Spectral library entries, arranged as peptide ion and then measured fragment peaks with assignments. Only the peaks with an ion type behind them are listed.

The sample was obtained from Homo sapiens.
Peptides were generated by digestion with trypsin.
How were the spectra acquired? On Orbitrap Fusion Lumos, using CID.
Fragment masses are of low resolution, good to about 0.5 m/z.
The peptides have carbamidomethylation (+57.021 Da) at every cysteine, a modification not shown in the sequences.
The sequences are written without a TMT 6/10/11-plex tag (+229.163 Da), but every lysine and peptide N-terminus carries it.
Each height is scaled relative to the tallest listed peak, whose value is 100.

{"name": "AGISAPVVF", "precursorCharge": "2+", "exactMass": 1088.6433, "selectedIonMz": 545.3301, "mz": [825.6, 629.5, 461.4, 924.7, 536.4, 265.2, 471.4, 558.4], "intensity": [100, 71, 51, 47, 42, 27, 9, 6], "ion": ["b7", "b5", "y4", "b8", "prec-H2O(2+)", "y2", "b3", "b4"]}
Estimated confidence: 0.99